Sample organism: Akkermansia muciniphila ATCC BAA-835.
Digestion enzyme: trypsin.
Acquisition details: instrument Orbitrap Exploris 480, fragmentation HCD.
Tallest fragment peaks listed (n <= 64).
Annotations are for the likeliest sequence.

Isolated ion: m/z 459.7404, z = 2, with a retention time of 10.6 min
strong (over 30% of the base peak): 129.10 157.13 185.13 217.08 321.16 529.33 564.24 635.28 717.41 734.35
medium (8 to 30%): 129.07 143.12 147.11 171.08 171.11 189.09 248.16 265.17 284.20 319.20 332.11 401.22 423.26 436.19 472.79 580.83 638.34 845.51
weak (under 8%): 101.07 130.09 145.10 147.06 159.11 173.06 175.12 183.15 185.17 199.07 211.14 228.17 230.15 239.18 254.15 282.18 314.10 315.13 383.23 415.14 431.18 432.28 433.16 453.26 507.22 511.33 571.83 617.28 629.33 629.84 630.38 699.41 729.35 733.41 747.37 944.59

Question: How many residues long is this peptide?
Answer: The peptide has 9 residues.

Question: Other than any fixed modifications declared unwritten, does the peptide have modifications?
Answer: Yes, the peptide has propionamide on C8.

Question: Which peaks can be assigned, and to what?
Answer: y1 +K (147.11); y2 +C(+71.04) (321.16); y3 +D (436.19); y4 +A (507.22); y5 +G (564.24); y6 +A (635.28); y7 +V (734.35); b2 +AL (185.13); b3 +V (284.20); y1-H2O (129.10); y1-NH3 (130.09); a2 (157.13); internal AG-CO (101.07); internal AG (129.07); internal VA-CO (143.12); internal VA (171.11); internal AGAD (315.13)

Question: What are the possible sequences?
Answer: ALVAGADC(+71.04)K (prob. 90%)

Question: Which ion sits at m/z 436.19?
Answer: It is y3 at m/z 436.19: the last 3 residues (DCK), charge 1+.

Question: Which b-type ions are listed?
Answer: b2 and b3.

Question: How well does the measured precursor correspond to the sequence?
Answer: By calculation the m/z is 459.7393, which means an error of +2.4 ppm.